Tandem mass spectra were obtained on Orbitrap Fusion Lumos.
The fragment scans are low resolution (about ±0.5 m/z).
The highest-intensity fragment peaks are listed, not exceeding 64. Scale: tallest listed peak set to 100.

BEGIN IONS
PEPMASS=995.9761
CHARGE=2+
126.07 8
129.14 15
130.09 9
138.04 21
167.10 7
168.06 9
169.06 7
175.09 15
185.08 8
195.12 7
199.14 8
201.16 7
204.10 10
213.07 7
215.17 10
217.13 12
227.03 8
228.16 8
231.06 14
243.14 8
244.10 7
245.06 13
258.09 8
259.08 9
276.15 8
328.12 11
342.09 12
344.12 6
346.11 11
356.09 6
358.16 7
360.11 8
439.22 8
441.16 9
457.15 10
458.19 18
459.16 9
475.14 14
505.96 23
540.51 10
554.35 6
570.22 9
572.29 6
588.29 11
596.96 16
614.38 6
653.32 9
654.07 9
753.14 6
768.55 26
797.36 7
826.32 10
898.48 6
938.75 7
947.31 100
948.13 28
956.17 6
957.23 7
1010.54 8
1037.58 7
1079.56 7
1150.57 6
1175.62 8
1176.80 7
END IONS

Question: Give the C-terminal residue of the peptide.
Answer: Arginine (R).

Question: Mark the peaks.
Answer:
- y1+, 175.09
- a2+, 215.17
- b2+, 243.14
- y3-NH3+, 344.12
- b3+, 358.16
- b4-H2O+ or y4-NH3+, 441.16
- y8++, 457.15
- y4+, 458.19
- y9++, 505.96
- b5-H2O+, 570.22
- b5+, 588.29
- y11-H3PO4++, 596.96
- y5+, 614.38
- y12-H3PO4++, 653.32
- y14-H3PO4++, 768.55
- parent-H3PO4++, 947.31
- y9+, 1010.54
- b11-H3PO4+, 1150.57

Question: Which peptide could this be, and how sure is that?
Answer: {"IEDTEIIS[Phospho]PVAERPGER": "99%"}